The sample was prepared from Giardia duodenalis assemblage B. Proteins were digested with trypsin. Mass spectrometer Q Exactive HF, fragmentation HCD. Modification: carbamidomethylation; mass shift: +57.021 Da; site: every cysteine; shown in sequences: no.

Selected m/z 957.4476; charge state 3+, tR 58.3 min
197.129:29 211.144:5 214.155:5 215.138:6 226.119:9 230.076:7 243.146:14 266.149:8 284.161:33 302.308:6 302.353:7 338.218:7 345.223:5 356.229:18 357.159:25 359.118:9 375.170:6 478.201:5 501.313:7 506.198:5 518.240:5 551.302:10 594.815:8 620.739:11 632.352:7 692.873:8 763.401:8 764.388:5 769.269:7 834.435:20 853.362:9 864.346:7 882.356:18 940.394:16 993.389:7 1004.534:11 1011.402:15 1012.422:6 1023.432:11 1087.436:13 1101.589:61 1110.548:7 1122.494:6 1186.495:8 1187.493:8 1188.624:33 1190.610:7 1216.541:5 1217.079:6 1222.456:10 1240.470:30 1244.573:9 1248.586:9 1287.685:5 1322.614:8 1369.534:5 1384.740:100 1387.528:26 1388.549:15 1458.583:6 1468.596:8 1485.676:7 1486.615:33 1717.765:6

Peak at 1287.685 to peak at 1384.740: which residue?
Measured gap 97.055 versus residue mass 97.053: a match to proline (P).

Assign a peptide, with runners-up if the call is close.
EGGPHCMLEGGDFVPVSPGLAMMGVGLR, 0.90

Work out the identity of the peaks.
internal-VP = 197.129 | internal-GGD = 230.076 | internal-PVS-H2O = 266.149 | internal-PVS = 284.161 | y3 = 345.223 | internal-EGGD = 359.118 | b5 = 478.201 | y5 = 501.313 | b9++ = 506.198 | y11++ = 551.302 | y12++ = 594.815 | b12++ = 620.739 | y6 = 632.352 | y14++ = 692.873 | y7 = 763.401 | b7 = 769.269 | y8 = 834.435 | b8-H2O = 864.346 | b8 = 882.356 | b9-H2O = 993.389 | y10 = 1004.534 | b9 = 1011.402 | y11 = 1101.589 | y12 = 1188.624 | b12-H2O = 1222.456 | b12 = 1240.470 | y13 = 1287.685 | b13-H2O = 1369.534 | y14 = 1384.740 | b13 = 1387.528 | b14-H2O = 1468.596 | b14 = 1486.615